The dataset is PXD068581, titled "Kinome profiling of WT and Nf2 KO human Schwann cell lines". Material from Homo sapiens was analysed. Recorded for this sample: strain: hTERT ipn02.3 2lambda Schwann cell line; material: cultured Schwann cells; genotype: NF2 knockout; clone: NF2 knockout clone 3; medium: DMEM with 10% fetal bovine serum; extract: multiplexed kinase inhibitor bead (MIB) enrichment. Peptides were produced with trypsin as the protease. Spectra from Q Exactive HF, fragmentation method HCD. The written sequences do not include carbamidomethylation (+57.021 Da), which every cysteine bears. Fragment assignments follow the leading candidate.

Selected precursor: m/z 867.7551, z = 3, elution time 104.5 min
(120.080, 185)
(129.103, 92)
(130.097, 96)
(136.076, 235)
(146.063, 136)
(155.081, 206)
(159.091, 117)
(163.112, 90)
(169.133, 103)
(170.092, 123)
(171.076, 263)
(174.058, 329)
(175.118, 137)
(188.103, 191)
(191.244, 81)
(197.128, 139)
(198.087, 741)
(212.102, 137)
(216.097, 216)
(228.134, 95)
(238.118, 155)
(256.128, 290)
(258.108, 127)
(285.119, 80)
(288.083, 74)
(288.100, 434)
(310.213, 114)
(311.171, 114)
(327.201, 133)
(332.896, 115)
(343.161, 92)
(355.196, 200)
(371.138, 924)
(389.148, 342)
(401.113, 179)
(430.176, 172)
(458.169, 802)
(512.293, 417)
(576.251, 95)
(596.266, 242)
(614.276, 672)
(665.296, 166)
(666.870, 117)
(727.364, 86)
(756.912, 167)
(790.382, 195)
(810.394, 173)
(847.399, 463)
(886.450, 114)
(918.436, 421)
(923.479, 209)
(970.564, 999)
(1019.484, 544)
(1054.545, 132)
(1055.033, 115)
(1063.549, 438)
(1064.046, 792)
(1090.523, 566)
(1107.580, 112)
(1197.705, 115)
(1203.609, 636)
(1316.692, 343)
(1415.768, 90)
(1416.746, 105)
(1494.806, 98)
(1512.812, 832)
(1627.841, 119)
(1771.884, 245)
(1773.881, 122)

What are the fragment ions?
175.118 → y1 +R
512.293 → y4 +HTV
790.382 → y6 +YD
847.399 → y7 +G
918.436 → y8 +A
1019.484 → y9 +T
1090.523 → y10 +A
1203.609 → y11 +L
1316.692 → y12 +I
1415.768 → y13 +V
1512.812 → y14 +P
756.912 → y14++
1627.841 → y15 +D
1771.884 → y17 +GS
886.450 → y17++
1063.549 → y21++
174.058 → b1 +(ac)-M
288.100 → b2 +N
389.148 → b3 +T
1494.806 → y14-H2O
1054.545 → y21-H2O++
1055.033 → y21-NH3++
371.138 → b3-H2O
458.169 → b4-H2O
146.063 → a1
155.081 → internal PG
169.133 → internal PV-CO
188.103 → internal NT-CO
197.128 → internal PV
198.087 → internal NT-H2O
216.097 → internal NT
238.118 → internal PGT-H2O
256.128 → internal PGT
310.213 → internal PVI
343.161 → internal TSPG
355.196 → internal PGTV
136.076 → imm(Y)
1064.046 → y21++ 13C

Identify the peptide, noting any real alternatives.
(ac)-MNTSPGTVGSDPVILATAGYDHTVR
Conf.: 99%

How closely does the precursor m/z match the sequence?
The deviation from the calculated m/z of 867.7586 is -4.1 ppm.

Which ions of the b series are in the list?
b1, b2 and b3.

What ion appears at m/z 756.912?
Identity of m/z 756.912: y14++ - the last 14 residues (PVILATAGYDHTVR), charge 2+.